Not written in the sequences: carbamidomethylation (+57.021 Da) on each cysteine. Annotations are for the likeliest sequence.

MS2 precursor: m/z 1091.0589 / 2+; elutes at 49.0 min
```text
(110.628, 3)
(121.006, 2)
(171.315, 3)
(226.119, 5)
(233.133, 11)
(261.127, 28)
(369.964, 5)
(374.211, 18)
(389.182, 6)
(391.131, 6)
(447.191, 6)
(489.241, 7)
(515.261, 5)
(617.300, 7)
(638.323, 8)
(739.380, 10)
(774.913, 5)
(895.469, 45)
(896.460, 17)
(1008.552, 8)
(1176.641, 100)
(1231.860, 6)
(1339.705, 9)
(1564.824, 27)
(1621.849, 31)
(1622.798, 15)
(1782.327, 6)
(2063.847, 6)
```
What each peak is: 1176.641 = y12; 895.469 = y9; 1621.849 = y16; 261.127 = b2; 1564.824 = y15; 374.211 = b3; 233.133 = a2; 739.380 = y7; 1339.705 = y13; 1008.552 = y10; 638.323 = y6; 617.300 = b6; 489.241 = b4; 389.182 = int. PQY; 226.119 = int. PQ
Sequences that fit:
1. M[Oxidation]LLDAGPQYPAIGVTTFGASR - firm
Modifications: oxidation on M1
Monoisotopic mass: 2180.0936 Da
Share of listed intensity explained: 79%
Bonds covered: 11 of 20
Protein match: Zinc finger protein ZIC 1 (ZIC1, Q15915)
Position in protein: 1-21
Taxon: Homo sapiens
Precursor neutral mass: 2180.103 Da

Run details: Organism of origin: Homo sapiens. Cleaved with trypsin. Precursor fragmentation: HCD.